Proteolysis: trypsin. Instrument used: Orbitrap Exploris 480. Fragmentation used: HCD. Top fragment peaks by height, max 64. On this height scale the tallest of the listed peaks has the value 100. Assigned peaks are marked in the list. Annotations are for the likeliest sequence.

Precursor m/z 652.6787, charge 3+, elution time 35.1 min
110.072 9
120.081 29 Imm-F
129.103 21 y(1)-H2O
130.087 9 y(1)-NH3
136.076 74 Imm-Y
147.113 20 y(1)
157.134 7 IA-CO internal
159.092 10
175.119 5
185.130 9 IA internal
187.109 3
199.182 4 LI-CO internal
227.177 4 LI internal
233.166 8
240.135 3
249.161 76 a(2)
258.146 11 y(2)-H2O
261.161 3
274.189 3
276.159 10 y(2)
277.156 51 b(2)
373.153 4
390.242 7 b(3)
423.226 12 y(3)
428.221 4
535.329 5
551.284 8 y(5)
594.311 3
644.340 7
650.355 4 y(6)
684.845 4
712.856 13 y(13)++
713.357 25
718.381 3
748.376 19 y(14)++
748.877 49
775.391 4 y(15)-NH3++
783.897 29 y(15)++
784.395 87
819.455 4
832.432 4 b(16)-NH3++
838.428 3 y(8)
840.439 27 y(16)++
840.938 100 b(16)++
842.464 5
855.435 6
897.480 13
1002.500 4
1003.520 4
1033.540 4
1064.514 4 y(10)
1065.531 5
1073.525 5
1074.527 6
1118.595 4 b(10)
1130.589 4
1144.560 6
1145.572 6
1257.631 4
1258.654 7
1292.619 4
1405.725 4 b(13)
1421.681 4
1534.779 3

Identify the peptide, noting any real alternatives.
YLIAAGFRPEGMVGAFEK - 99%

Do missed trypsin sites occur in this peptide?
Count: 0.

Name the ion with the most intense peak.
The peak at m/z 840.938 belongs to b(16)++, i.e. the first 16 residues (YLIAAGFRPEGMVGAF), charge 2+.

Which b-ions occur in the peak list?
b2, b3, b10, b13 and b16.